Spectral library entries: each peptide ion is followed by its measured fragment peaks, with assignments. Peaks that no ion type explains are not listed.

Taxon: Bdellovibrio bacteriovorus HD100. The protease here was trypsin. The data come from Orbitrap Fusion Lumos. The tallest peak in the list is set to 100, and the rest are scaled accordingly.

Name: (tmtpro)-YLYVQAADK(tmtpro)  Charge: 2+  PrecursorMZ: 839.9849
{"mz": 305.214, "int": 31} tag ion
{"mz": 440.283, "int": 30} a1
{"mz": 451.319, "int": 87} y1
{"mz": 468.277, "int": 100} b1
{"mz": 553.366, "int": 13} a2
{"mz": 566.346, "int": 30} y2
{"mz": 581.361, "int": 90} b2
{"mz": 637.383, "int": 36} y3
{"mz": 708.420, "int": 48} y4
{"mz": 716.428, "int": 20} a3
{"mz": 744.424, "int": 94} b3
{"mz": 815.502, "int": 9} a4
{"mz": 818.471, "int": 9} y5-18
{"mz": 819.454, "int": 14} y5-17
{"mz": 836.479, "int": 52} y5
{"mz": 843.493, "int": 74} b4
{"mz": 935.547, "int": 36} y6
{"mz": 971.549, "int": 52} b5
{"mz": 1042.589, "int": 29} b6
{"mz": 1098.608, "int": 34} y7
{"mz": 1113.627, "int": 20} b7
{"mz": 1211.699, "int": 20} y8
{"mz": 1228.648, "int": 31} b8
Assignment confidence: 0.99

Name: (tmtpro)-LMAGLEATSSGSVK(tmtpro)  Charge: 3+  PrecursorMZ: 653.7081
{"mz": 243.133, "int": 4} int LE
{"mz": 300.154, "int": 4} int GLE
{"mz": 305.213, "int": 6} tag ion
{"mz": 390.303, "int": 4} a1
{"mz": 418.298, "int": 16} b1
{"mz": 451.319, "int": 78} y1
{"mz": 511.796, "int": 4} y8-18(2+)
{"mz": 549.337, "int": 17} b2
{"mz": 550.387, "int": 25} y2
{"mz": 620.373, "int": 16} b3
{"mz": 637.419, "int": 16} y3
{"mz": 677.396, "int": 100} b4
{"mz": 694.440, "int": 32} y4
{"mz": 762.481, "int": 7} a5
{"mz": 781.472, "int": 19} y5
{"mz": 790.479, "int": 49} b5
{"mz": 868.504, "int": 13} y6
{"mz": 919.522, "int": 27} b6
{"mz": 969.554, "int": 4} y7
{"mz": 990.556, "int": 14} b7
{"mz": 1091.600, "int": 13} b8
Assignment confidence: 0.99

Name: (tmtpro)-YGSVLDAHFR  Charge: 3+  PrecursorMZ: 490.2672
{"mz": 110.071, "int": 12} Imm-H
{"mz": 175.119, "int": 13} y1
{"mz": 230.127, "int": 14} y3(2+)
{"mz": 265.645, "int": 16} y4(2+)
{"mz": 305.214, "int": 26} tag ion
{"mz": 322.187, "int": 19} y2
{"mz": 323.158, "int": 7} y5(2+)
{"mz": 324.130, "int": 12} int DAH
{"mz": 459.247, "int": 16} y3
{"mz": 468.278, "int": 24} b1
{"mz": 525.298, "int": 38} b2
{"mz": 530.282, "int": 60} y4
{"mz": 584.335, "int": 14} a3
{"mz": 594.321, "int": 35} b3-18
{"mz": 612.331, "int": 100} b3
{"mz": 628.283, "int": 11} y5-17
{"mz": 645.309, "int": 67} y5
{"mz": 683.406, "int": 17} a4
{"mz": 693.387, "int": 13} b4-18
{"mz": 711.399, "int": 42} b4
{"mz": 758.394, "int": 50} y6
{"mz": 857.458, "int": 6} y7
Assignment confidence: 0.99

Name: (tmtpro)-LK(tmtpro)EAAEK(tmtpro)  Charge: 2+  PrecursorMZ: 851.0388
{"mz": 305.214, "int": 60} tag ion
{"mz": 390.302, "int": 21} a1
{"mz": 418.298, "int": 62} b1
{"mz": 451.320, "int": 96} y1
{"mz": 561.361, "int": 16} b5(2+)
{"mz": 580.363, "int": 44} y2
{"mz": 625.883, "int": 19} b6(2+)
{"mz": 642.392, "int": 43} y6(2+)
{"mz": 651.398, "int": 48} y3
{"mz": 722.435, "int": 73} y4
{"mz": 842.035, "int": 46} precursor-18(2+)
{"mz": 979.642, "int": 81} b3
{"mz": 1022.679, "int": 15} a4
{"mz": 1050.679, "int": 65} b4
{"mz": 1121.712, "int": 64} b5
{"mz": 1222.767, "int": 17} a6
{"mz": 1250.761, "int": 100} b6
{"mz": 1283.777, "int": 47} y6
Assignment confidence: 0.98